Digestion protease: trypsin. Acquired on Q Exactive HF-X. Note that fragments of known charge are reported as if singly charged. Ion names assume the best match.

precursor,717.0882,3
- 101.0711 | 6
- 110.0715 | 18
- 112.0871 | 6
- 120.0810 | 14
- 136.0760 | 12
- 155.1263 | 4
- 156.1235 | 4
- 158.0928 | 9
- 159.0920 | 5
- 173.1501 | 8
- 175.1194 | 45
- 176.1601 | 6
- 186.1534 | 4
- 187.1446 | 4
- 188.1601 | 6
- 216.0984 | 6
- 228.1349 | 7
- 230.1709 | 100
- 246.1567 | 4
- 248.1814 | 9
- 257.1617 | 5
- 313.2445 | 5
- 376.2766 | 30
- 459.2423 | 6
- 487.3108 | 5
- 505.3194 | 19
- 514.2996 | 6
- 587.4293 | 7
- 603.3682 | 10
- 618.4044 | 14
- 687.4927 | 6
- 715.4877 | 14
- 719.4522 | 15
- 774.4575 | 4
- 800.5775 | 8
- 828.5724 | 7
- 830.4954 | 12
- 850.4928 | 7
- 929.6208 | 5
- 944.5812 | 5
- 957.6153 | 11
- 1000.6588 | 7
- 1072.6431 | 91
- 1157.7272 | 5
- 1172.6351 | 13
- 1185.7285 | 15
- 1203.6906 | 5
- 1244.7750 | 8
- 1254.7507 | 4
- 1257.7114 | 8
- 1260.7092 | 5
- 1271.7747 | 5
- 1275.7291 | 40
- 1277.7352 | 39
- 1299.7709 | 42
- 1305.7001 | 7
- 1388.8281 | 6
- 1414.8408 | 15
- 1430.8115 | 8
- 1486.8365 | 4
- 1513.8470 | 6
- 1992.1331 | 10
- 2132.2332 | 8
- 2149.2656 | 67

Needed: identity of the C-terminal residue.
K = lysine.

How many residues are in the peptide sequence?
Residue count: 12.

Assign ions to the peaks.
376.2766 y1+, 505.3194 y2+, 618.4044 y3+, 719.4522 y4+, 850.4928 y5+, 587.4293 b1+, 715.4877 b2+, 828.5724 b3+, 957.6153 b4+, 1072.6431 b5+, 1185.7285 b6+, 1299.7709 b7+, 1430.8115 b8+, 487.3108 y2-H2O+, 1513.8470 b9-H2O+, 687.4927 a2+, 800.5775 a3+, 929.6208 a4+, 1157.7272 a6+, 1271.7747 a7+, 2149.2656 precursor+, 101.0711 immonium Q, 230.1709 whole tag

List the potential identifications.
[+229.1629]-K[+229.1629]QIEDLNMTLEK[+229.1629]
Assignment confidence: almost certain, 99%